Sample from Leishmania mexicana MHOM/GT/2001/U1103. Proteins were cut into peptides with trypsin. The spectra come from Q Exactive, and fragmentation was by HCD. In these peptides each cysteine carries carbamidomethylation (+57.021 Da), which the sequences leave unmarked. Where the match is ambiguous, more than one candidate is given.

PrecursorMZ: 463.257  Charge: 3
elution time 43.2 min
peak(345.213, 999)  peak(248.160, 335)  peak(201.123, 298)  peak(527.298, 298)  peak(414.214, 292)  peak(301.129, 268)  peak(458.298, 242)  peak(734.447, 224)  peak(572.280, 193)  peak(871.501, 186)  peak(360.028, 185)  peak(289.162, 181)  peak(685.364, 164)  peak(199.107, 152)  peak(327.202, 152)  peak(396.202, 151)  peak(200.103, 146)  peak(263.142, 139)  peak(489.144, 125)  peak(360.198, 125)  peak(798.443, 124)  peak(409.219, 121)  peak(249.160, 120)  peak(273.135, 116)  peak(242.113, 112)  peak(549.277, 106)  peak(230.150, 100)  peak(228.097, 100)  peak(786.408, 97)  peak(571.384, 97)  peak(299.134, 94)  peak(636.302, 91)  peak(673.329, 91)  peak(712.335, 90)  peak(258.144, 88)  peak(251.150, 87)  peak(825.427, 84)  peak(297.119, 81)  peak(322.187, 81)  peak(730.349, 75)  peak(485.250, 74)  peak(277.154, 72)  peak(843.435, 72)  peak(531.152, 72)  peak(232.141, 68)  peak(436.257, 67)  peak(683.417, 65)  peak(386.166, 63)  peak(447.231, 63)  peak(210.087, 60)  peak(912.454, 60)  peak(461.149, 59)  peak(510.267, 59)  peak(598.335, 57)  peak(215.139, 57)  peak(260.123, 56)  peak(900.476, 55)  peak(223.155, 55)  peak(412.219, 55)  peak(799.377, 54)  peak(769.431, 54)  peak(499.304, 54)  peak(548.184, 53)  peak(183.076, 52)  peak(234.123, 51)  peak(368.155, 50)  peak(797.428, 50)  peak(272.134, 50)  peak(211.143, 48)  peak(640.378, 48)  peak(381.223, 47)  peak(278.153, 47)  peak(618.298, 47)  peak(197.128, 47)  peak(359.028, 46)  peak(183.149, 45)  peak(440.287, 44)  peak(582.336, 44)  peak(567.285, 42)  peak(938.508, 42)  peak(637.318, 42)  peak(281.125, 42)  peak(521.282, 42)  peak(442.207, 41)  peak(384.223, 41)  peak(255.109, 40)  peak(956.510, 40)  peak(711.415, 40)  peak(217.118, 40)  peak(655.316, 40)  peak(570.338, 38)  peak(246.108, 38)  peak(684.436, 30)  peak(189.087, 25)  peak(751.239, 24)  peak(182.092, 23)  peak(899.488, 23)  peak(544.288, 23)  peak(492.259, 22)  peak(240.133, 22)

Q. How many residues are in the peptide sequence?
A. Peptide length = 13 residues.

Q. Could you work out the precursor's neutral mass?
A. The expression (m/z − 1.00728) × 3 evaluates to 1386.749 Da.

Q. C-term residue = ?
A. Lysine (K)

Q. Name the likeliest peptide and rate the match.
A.
#1 SGTSAIHYILPTK 99%

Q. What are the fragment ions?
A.
| m/z | ion |
|---|---|
| 228.097 | b3-18 |
| 230.150 | y2-18 |
| 242.113 | internal-TSA-18 |
| 246.108 | b3 |
| 248.160 | y2 |
| 260.123 | internal-TSA |
| 322.187 | internal-AIH |
| 327.202 | y3-18 |
| 345.213 | y3 |
| 386.166 | b5-18 |
| 409.219 | internal-SAIH |
| 414.214 | internal-IHY |
| 436.257 | y7^2 |
| 440.287 | y4-18 |
| 458.298 | y4 |
| 485.250 | internal-AIHY |
| 527.298 | internal-IHYI |
| 571.384 | y5 |
| 636.302 | b7-18 |
| 734.447 | y6 |
| 799.377 | b8-18 |
| 871.501 | y7 |
| 912.454 | b9-18 |

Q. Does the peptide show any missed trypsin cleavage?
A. None were missed.

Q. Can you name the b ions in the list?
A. b3.